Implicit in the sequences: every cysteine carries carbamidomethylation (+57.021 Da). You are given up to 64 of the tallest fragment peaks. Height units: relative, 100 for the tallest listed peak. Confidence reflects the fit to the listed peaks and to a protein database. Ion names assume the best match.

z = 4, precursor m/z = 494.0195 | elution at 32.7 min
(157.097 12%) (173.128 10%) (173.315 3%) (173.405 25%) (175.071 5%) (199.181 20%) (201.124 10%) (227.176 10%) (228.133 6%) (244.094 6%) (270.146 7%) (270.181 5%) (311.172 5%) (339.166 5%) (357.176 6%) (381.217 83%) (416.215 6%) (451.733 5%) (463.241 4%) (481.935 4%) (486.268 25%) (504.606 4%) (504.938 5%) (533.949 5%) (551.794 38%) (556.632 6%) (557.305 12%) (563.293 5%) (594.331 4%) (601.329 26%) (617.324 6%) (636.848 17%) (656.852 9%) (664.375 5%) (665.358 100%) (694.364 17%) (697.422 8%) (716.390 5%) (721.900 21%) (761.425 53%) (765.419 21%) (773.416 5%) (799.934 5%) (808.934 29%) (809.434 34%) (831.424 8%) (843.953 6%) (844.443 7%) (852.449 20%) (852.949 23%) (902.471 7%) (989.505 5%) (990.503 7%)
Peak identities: {"b2": 157.097, "int. SS": 175.071, "y2-NH3": 201.124, "int. GAV": 228.133, "b3": 270.181, "y8(2+)": 416.215, "y9(2+)": 451.733, "y5": 486.268, "y11(2+)": 551.794, "y6": 557.305, "y12(2+)": 601.329, "y13(2+)": 636.848, "y14-NH3(2+)": 656.852, "y14(2+)": 665.358, "y7": 694.364, "y15(2+)": 721.900, "y16(2+)": 765.419, "y17-H2O(2+)": 799.934, "y17(2+)": 808.934, "y17(2+)+i": 809.434, "y8": 831.424, "y18(2+)": 852.449, "y18(2+)+i": 852.949, "y9": 902.471, "y10": 989.505}
Match: GVLSSSLGAVLSAHHAPGNAK (confidence 0.99)
PTMs: none
Molecular formula: C85H141N27O27
Precursor mass error: -0.1 ppm
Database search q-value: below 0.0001
Measured neutral mass: 1972.049 Da

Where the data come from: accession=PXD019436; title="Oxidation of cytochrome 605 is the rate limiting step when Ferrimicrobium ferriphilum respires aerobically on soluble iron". The specimen is from Ferrimicrobium acidiphilum DSM 19497. Sample details: strain: DSM 19497; material: cells. Cleaved with trypsin. Data were collected with HCD fragmentation on Orbitrap Fusion.